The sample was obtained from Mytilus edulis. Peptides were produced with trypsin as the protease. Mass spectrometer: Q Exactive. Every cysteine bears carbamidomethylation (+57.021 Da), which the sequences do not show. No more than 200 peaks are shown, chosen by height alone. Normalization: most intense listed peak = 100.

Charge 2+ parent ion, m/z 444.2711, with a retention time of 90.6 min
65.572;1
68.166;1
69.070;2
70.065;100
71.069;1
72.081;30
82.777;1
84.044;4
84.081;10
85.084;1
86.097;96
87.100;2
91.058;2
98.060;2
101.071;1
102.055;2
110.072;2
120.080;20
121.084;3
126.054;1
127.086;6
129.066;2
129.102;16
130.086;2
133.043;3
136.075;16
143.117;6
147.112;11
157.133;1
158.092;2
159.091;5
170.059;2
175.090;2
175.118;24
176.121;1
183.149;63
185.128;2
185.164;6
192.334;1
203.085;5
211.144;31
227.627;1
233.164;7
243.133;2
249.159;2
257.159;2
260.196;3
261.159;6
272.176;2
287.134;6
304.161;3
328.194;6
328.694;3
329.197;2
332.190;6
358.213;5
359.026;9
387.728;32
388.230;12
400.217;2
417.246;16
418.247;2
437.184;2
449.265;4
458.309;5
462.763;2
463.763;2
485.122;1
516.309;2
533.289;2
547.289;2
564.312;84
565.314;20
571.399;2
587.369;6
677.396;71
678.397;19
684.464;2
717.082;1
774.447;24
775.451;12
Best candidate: LPLFLER, probability 50%; LPIFLER, probability 50%
Mass alone cannot separate the I and L versions.
Ions assigned, taking the likeliest candidate:
ion	m/z
y1	175.118
y2	304.161
y3	417.246
y4	564.312
y5	677.396
y6	774.447
y6 2+	387.728
b2	211.144
y1-NH3	158.092
y2-NH3	287.134
y3-NH3	400.217
y4-NH3	547.289
a2	183.149
LF-CO internal	233.164
LE internal	243.133
LF internal	261.159
PLF internal	358.213
immonium P	70.065
immonium E-H2O	84.044
immonium L/I	86.097
immonium E	102.055
immonium F	120.080
immonium P iso1	71.069
immonium L/I iso1	87.100
immonium F iso1	121.084
y1 iso1	176.121
y6 2+ iso1	388.230
y3 iso1	418.247
y4 iso1	565.314
y5 iso1	678.397
y6 iso1	775.451